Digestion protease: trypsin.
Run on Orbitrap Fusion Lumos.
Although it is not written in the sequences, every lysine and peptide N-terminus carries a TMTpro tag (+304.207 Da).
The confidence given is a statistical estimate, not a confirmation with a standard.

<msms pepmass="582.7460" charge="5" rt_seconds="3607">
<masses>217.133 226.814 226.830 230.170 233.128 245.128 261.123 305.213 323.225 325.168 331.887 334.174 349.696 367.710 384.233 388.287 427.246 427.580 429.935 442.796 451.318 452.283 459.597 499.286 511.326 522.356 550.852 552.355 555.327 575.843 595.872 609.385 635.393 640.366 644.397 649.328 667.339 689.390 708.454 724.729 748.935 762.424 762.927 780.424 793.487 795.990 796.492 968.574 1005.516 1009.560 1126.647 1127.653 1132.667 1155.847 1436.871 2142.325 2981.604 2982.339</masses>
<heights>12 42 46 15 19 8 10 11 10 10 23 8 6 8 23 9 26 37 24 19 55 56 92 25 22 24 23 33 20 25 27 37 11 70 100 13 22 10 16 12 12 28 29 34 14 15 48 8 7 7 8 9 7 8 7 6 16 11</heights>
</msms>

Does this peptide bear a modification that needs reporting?
None to report.

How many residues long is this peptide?
14 residues in total.

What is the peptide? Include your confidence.
KFHEEPFVPSYGKK - 0.98

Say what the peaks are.
451.318 [y1] | 552.355 [y4²⁺] | 595.872 [y5²⁺] | 644.397 [y6²⁺] | 429.935 [y6³⁺] | 442.796 [b2²⁺] | 511.326 [b3²⁺] | 575.843 [b4²⁺] | 384.233 [b4³⁺] | 640.366 [b5²⁺] | 427.246 [b5³⁺] | 459.597 [b6³⁺] | 762.424 [b7²⁺] | 635.393 [y6-H2O²⁺] | 1132.667 [b4-H2O] | 217.133 [int(PF-CO)] | 245.128 [int(PF)] | 305.213 [cleaved tag] | 427.580 [b5³⁺ iso1] | 762.927 [b7²⁺ iso1]

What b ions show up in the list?
b2, b3, b4, b5, b6 and b7.